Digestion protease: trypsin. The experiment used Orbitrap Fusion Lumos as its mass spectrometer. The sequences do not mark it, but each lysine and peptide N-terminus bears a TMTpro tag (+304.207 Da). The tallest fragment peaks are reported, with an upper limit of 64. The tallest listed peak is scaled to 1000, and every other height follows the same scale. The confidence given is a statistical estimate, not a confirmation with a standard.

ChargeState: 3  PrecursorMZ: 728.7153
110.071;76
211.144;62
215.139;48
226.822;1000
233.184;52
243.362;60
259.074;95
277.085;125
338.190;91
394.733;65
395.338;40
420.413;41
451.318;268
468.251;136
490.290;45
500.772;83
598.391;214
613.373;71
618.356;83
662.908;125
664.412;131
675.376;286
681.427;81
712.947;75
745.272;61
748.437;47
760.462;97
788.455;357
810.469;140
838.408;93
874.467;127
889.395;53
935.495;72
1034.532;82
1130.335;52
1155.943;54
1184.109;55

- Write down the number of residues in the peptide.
  13 residues.

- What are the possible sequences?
  ANQGIM[Oxidation]EFVEM[Oxidation]FK [99%]

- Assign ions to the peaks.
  [(451.318, "y1"), (490.290, "b2"), (598.391, "y2"), (618.356, "b3"), (675.376, "b4"), (681.427, "y3-CH4SO"), (760.462, "a5"), (788.455, "b5"), (810.469, "y4-CH4SO"), (874.467, "y4"), (935.495, "b6")]

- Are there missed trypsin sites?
  None were missed.

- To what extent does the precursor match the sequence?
  The calculated value is m/z 728.7157, and the resulting error is -0.5 ppm.

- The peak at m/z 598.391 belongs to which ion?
  Peak m/z 598.391 -> y2: the last 2 residues (FK), charge 1+.

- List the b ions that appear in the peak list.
  b2, b3, b4, b5 and b6.